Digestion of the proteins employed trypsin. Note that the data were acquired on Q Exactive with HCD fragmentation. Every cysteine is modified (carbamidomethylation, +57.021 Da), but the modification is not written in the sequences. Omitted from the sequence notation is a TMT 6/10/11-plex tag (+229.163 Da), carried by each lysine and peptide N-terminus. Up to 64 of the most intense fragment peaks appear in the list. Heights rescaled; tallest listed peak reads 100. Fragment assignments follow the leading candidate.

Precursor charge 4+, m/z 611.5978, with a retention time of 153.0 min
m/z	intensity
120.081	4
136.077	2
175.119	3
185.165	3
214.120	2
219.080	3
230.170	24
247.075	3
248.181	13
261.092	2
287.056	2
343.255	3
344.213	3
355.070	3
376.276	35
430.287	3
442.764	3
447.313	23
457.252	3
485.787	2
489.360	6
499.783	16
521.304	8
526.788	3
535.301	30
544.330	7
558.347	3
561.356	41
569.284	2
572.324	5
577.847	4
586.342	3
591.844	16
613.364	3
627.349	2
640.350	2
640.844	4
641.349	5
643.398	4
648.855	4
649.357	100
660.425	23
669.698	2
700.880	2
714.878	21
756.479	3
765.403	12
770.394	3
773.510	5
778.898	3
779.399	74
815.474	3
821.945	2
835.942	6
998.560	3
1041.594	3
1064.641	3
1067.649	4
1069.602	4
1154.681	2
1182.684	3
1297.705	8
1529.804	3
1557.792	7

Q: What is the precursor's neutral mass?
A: Evaluating 4 × (m/z − 1.00728) gives 2442.362 Da.

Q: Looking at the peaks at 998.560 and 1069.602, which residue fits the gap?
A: Difference 71.042, in line with alanine (A) (residue mass 71.037).

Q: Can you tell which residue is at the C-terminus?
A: K = lysine.

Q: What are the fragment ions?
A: 376.276 is y1; 447.313 is y2; 561.356 is y3; 660.425 is y4; 773.510 is y5; 442.764 is b5^2+; 998.560 is b6; 499.783 is b6^2+; 1069.602 is b7; 535.301 is b7^2+; 1182.684 is b8; 591.844 is b8^2+; 1297.705 is b9; 649.357 is b9^2+; 714.878 is b10^2+; 1557.792 is b11; 779.399 is b11^2+; 835.942 is b12^2+; 430.287 is y2-NH3; 544.330 is y3-NH3; 643.398 is y4-NH3; 756.479 is y5-NH3; 526.788 is b7-NH3^2+; 640.350 is b9-H2O^2+; 640.844 is b9-NH3^2+; 770.394 is b11-H2O^2+; 1154.681 is a8; 1529.804 is a11; 214.120 is int. VN; 219.080 is int. DM-CO; 247.075 is int. DM; 261.092 is int. ME; 230.170 is whole tag; 641.349 is b9-NH3^2+ 13C

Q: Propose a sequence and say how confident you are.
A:
#1 RLQEQNAIDMEIIVNAK [high, 99%]

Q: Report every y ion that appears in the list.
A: y1, y2, y3, y4 and y5.